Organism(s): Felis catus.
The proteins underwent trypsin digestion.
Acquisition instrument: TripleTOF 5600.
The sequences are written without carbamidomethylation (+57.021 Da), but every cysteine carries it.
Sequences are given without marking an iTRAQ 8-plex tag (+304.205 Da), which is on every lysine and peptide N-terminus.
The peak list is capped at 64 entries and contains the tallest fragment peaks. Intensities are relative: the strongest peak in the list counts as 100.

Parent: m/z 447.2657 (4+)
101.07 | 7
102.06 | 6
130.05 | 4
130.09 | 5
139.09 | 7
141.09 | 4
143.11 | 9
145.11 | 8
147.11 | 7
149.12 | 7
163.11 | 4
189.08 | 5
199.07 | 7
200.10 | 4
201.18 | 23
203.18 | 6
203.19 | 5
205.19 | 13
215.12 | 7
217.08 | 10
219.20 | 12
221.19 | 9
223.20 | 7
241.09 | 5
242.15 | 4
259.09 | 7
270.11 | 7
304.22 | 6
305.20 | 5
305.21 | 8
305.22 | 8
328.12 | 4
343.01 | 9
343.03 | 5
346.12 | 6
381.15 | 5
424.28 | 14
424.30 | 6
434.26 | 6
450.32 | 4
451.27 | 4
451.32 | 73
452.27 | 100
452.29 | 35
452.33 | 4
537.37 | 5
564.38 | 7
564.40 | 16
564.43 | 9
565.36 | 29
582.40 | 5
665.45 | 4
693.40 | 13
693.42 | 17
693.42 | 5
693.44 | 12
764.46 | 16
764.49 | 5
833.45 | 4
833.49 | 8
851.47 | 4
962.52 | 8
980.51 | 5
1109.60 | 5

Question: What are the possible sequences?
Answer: FLQASEELLK
Estimated confidence: 99%
Close rivals: none

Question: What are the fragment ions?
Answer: imm Q 101.07; imm E 102.06; a1 424.28; y1 451.32; a2 537.37; y2 564.40; b2 565.36; b3 693.42; b4 764.46; b5-H2O 833.49; b6-H2O 962.52; b7 1109.60

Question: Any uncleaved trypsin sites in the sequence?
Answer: Missed cleavages: none.

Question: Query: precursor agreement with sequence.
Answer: The m/z should be 447.2697 in theory, so the error is -9.0 ppm.

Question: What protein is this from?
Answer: Nucleoside diphosphate kinase (NME2, A0ABI7Y4P9), residues 40 to 49.